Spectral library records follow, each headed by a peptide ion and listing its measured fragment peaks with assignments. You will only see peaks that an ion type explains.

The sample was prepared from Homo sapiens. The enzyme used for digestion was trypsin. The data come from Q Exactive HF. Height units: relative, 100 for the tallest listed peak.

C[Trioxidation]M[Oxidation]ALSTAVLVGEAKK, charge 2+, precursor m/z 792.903
129.102=34 [y1-H2O];
130.086=3 [y1-NH3];
147.112=4 [y1];
157.133=4 [int(AL-CO)];
183.112=3 [int(LS-H2O)];
185.128=2 [int(AL)];
200.140=15 [int(AK)];
201.122=3 [int(LS)];
258.108=3 [int(GEA)];
275.208=8 [y2];
286.140=3 [int(VGE)];
299.036=72 [b2];
306.073=4 [b3-CH4SO];
342.078=36 [a3];
346.244=15 [y3];
359.192=4 [int(STAV)];
370.073=100 [b3];
455.162=12 [a4];
475.293=3 [y4];
483.157=20 [b4];
532.309=54 [y5];
551.827=3 [y11^2+];
570.190=4 [b5];
608.367=5 [y12^2+];
631.381=27 [y6];
643.886=12 [y13^2+];
724.262=4 [b7-H2O];
744.461=46 [y7];
843.532=28 [y8];
914.570=19 [y9];
1015.617=24 [y10];
1084.636=2 [y11-H2O];
1102.643=72 [y11];
1215.721=10 [y12]
Probability correct: 90%

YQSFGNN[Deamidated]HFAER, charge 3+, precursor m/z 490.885
101.071=2 [immonium Q];
102.056=3 [immonium E];
110.072=16 [immonium H];
120.081=26 [immonium F];
136.076=100 [immonium Y];
175.119=16 [y1];
188.102=2 [y3^2+];
205.097=2 [int(FG)];
207.113=32 [int(SF-CO)];
235.107=7 [int(SF)];
275.102=6 [b2-NH3];
292.129=9 [b2];
304.161=2 [y2];
330.165=12 [y5^2+];
361.152=2 [b3-H2O];
375.198=7 [y3];
378.675=3 [y6-H2O^2+];
379.162=2 [b3];
387.682=3 [y6^2+];
464.204=3 [y8-H2O^2+];
473.219=7 [y8^2+];
522.267=20 [y4];
546.746=2 [y9^2+];
645.774=2 [y11-NH3^2+];
659.325=23 [y5];
774.347=8 [y6];
888.385=3 [y7];
945.413=9 [y8]
Probability correct: 98%